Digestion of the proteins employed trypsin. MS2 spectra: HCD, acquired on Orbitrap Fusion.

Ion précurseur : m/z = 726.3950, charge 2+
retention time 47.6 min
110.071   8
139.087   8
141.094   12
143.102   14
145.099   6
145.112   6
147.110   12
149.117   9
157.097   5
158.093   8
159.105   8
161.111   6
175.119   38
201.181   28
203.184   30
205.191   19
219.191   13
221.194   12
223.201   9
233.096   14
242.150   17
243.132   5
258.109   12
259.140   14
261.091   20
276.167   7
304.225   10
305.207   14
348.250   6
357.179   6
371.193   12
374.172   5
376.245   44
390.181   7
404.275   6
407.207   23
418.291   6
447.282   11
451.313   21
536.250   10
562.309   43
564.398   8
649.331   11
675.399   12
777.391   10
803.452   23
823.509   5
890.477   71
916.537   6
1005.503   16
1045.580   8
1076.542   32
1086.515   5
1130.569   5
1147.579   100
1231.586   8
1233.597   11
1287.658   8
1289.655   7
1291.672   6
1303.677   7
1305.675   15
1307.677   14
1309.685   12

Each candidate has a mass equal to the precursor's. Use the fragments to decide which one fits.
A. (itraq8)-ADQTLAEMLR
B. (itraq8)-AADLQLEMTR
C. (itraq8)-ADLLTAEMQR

(itraq8)-AADLQLEMTR, labeled B. Matching b and y ions: 3 for A, 16 for B and 3 for C.

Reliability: almost certain
Ions assigned: 158.093 [y1-NH3]; 175.119 [y1]; 233.096 [internal MT]; 242.150 [internal LQ]; 243.132 [internal LE]; 259.140 [y2-NH3]; 261.091 [internal EM]; 276.167 [y2]; 348.250 [a1]; 357.179 [internal DLQ]; 371.193 [internal QLE]; 374.172 [internal LEM]; 376.245 [b1]; 390.181 [y3-NH3]; 407.207 [y3]; 447.282 [b2]; 536.250 [y4]; 562.309 [b3]; 649.331 [y5]; 675.399 [b4]; 777.391 [y6]; 803.452 [b5]; 890.477 [y7]; 916.537 [b6]; 1005.503 [y8]; 1045.580 [b7]; 1076.542 [y9]